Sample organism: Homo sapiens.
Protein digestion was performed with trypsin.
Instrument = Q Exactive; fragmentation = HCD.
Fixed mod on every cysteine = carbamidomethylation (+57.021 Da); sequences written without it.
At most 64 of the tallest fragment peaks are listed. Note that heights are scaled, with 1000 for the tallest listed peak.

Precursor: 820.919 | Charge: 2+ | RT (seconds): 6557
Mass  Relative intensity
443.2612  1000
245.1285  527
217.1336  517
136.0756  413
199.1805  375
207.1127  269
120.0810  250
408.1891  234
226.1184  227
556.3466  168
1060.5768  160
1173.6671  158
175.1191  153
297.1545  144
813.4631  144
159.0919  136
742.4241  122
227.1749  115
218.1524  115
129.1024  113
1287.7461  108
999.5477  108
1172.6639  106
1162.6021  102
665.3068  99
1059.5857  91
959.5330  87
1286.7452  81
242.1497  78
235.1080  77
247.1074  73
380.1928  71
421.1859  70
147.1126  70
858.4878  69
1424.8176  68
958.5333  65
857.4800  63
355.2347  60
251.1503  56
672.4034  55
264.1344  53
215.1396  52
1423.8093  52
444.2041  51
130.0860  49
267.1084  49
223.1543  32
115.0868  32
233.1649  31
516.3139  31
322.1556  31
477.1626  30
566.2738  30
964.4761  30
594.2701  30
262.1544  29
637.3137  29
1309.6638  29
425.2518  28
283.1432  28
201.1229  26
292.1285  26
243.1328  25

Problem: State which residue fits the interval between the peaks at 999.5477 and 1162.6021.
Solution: Observed 163.0544, residue mass 163.0633, matched to tyrosine (Y).

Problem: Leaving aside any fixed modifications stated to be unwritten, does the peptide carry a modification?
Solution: No modifications to list.

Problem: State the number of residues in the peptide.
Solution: Number of residues: 13.

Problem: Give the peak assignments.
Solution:
ion	m/z
y4	443.2612
immonium Y	136.0756
a2	207.1127
immonium F	120.0810
int YPF	408.1891
y5	556.3466
int PQA	297.1545
y7	813.4631
immonium W	159.0919
y6	742.4241
y2	218.1524
y1-H2O	129.1024
y8	999.5477
y9	1162.6021
int PFYWA	665.3068
b2	235.1080
int YWA	421.1859
y1	147.1126
int WAW	444.2041
y1-NH3	130.0860
int PFYW	594.2701
y10	1309.6638
y4-H2O	425.2518
y2-NH3	201.1229

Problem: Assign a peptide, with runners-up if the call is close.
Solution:
* AYPFYWAWLPQAK, secure, 99%